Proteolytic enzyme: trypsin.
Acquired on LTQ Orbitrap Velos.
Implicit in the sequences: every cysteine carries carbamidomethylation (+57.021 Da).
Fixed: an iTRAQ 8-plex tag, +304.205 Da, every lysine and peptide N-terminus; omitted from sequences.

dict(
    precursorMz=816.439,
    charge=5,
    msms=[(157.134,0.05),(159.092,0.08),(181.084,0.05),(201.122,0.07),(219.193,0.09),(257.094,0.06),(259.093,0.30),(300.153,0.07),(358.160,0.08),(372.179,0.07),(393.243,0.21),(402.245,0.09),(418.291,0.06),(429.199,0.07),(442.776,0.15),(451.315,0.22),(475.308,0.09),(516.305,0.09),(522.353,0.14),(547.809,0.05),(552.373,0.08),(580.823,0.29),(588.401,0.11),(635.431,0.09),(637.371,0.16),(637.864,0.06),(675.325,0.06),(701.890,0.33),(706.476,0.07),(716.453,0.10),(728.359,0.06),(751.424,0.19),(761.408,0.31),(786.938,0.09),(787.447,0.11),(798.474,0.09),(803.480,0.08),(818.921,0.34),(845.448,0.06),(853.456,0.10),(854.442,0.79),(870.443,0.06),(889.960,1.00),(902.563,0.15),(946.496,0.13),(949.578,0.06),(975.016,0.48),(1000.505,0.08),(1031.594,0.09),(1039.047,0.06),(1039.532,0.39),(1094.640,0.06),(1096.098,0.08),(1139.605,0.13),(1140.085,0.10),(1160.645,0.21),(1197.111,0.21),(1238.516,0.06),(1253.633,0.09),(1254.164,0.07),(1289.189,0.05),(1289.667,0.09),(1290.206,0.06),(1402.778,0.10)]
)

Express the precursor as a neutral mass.
The calculation (m/z − 1.00728) × 5 returns 4077.159 Da.

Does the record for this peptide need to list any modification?
No modification to report.

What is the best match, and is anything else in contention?
LGLQSVEELEVAIDSLEGIAADGGELDKENLSR (confidence 0.99)

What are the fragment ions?
y11^2+ = 761.408; y12^2+ = 818.921; y13^2+ = 854.442; y14^2+ = 889.960; y15^2+ = 946.496; y16^2+ = 975.016; y17^2+ = 1039.532; y18^2+ = 1096.098; y19^2+ = 1139.605; y20^2+ = 1197.111; y21^2+ = 1253.633; y22^2+ = 1289.189; b1 = 418.291; b3 = 588.401; b4 = 716.453; b5 = 803.480; b6 = 902.563; b7 = 1031.594; b8 = 1160.645; b10 = 1402.778; y13-H2O^2+ = 845.448; int. SL = 201.122; int. EE = 259.093; int. EVA = 300.153; int. VEE = 358.160

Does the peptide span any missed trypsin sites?
Yes, 1: after K28.

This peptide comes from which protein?
Cathepsin propeptide inhibitor domain-containing protein (PTTT1_LOCUS478, A0A8J9SWT6), residues 6 to 38.

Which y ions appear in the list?
y11, y12, y13, y14, y15, y16, y17, y18, y19, y20, y21 and y22.

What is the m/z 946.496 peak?
The signal at m/z 946.496 is annotated y15^2+: the last 15 residues (IAADGGELDKENLSR), charge 2+.